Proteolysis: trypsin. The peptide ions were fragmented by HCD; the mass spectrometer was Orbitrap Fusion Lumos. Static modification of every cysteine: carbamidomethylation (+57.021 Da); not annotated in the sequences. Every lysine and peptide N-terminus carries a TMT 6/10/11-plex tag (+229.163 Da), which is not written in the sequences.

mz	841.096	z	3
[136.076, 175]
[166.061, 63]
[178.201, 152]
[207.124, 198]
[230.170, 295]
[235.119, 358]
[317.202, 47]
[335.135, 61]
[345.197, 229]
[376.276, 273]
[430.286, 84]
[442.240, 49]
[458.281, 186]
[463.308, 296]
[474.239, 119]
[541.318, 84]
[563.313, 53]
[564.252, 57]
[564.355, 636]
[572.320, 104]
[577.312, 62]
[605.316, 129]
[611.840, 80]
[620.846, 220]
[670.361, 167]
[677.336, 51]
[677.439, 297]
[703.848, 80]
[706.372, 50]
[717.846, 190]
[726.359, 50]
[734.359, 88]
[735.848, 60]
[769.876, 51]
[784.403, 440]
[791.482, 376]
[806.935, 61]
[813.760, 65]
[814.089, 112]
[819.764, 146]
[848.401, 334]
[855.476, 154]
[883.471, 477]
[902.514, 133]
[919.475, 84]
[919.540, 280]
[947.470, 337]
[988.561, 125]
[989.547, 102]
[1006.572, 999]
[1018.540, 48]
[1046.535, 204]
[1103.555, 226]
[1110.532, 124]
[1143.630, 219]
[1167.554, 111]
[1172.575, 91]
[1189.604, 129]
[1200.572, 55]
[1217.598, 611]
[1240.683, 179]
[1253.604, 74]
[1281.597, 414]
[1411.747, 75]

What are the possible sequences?
DLM[Oxidation]ENVYGNPHSQNITSK
Conf.: 99%

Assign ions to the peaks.
imm Y (136.076); int(PH-CO) (207.124); intact tag (230.170); int(PH) (235.119); a1 (317.202); int(YGN) (335.135); b1 (345.197); y1 (376.276); a2 (430.286); b2 (458.281); y2 (463.308); b3-CH4SO (541.318); y8-H2O 2+ (563.313); int(PHSQN) (564.252); y3 (564.355); y8 2+ (572.320); b3 (605.316); y9-H2O 2+ (611.840); y9 2+ (620.846); b4-CH4SO (670.361); int(PHSQNI) (677.336); y4 (677.439); y11 2+ (706.372); b4 (734.359); b5-CH4SO (784.403); y5 (791.482); precursor-CH4SO 3+ (819.764); b5 (848.401); b6-CH4SO (883.471); y6-NH3 (902.514); a6 (919.475); y6 (919.540); b6 (947.470); y7-H2O (988.561); y7-NH3 (989.547); y7 (1006.572); b7-CH4SO (1046.535); b8-CH4SO (1103.555); b7 (1110.532); y8 (1143.630); b8 (1167.554); b9-CH4SO (1217.598); y9 (1240.683); a9 (1253.604); b9 (1281.597); y11 (1411.747)

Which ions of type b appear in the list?
b1, b2, b3, b4, b5, b6, b7, b8 and b9.

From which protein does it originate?
Molybdenum cofactor sulfurase (Mocos, Q14CH1), residues 71 to 88.

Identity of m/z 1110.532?
The signal at m/z 1110.532 corresponds to b7, namely the first 7 residues (DLMENVY), charge 1+.

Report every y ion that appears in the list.
y1, y2, y3, y4, y5, y6, y7, y8, y9 and y11.